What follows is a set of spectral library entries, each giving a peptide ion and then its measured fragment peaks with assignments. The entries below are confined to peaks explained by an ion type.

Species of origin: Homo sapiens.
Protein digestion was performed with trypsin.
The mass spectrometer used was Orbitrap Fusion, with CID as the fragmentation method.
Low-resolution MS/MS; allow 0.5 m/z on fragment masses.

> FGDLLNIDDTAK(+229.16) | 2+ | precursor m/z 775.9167
- 320.03 | 23 b3
- 376.20 | 79 y1
- 405.03 | 17 a4
- 433.17 | 16 b4
- 447.21 | 31 y2
- 546.19 | 39 b5
- 548.29 | 63 y3
- 559.90 | 16 y8(2+)
- 616.26 | 19 y9(2+)
- 642.26 | 15 b6-18
- 663.33 | 59 y4
- 755.40 | 17 b7-18
- 756.36 | 73 b7-17
- 757.42 | 15 b7-17 M+1
- 760.36 | 22 y5-18
- 766.87 | 71 precursor-18(2+)
- 778.29 | 33 y5
- 888.44 | 21 b8
- 891.41 | 51 y6
- 1003.31 | 22 b9
- 1005.48 | 100 y7
- 1006.55 | 21 y7 M+1
- 1118.56 | 34 y8
- 1157.38 | 25 b11-18
- 1175.47 | 44 b11
Reliability: almost certain